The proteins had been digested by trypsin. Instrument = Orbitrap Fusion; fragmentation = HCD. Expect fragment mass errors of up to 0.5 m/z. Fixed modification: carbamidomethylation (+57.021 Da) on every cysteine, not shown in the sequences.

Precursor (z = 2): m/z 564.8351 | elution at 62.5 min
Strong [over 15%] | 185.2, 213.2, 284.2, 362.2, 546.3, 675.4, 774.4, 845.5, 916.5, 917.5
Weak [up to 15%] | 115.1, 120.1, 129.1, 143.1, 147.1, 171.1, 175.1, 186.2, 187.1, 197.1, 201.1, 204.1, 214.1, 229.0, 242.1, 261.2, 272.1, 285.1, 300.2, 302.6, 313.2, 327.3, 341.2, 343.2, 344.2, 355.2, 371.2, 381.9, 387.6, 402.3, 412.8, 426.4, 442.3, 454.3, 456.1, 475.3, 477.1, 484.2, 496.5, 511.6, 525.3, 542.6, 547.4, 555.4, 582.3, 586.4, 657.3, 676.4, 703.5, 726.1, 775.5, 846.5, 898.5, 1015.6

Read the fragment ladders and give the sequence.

From precursor m/z 564.8351 and charge 2+, the neutral mass comes to 1127.656 Da.

Reading from the C-terminal end, the y series starts at water plus a proton (19.018):
y1 147.1: +128.1 = K/Q
y2 204.1: +57.0 = G
y3 261.2: +57.1 = G
y4 362.2: +101.0 = T
y5 475.3: +113.1 = L/I
y6 546.3: +71.0 = A
y7 675.4: +129.1 = E
y8 774.4: +99.0 = V
y9 845.5: +71.1 = A
y10 916.5: +71.0 = A
y11 1015.6: +99.1 = V
From the final y ion to the whole peptide (MH+): 113.1 = L/I

b ladder as read from the N-terminus, with a proton (1.007) as the base:
b2 213.2: +212.2 = possibly D + P, or L/I + V (order not shown)
b3 284.2: +71.0 = A
b4 355.2: +71.0 = A
b5 454.3: +99.1 = V

The spectrum matches IVAAVEALTGGK, whose calculated mass is 1127.655 Da. The masses do not tell L from I or K from Q, so that choice is not read from the ladders.

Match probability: 99%
Ions assigned:
147.1,y1
185.2,a2
204.1,y2
213.2,b2
261.2,y3
284.2,b3
327.3,a4
355.2,b4
362.2,y4
426.4,a5
454.3,b5
475.3,y5
546.3,y6
547.4,y6 13C
555.4,a6
657.3,y7-H2O
675.4,y7
676.4,y7 13C
774.4,y8
775.5,y8 13C
845.5,y9
846.5,y9 13C
898.5,y10-H2O
916.5,y10
917.5,y10 13C
1015.6,y11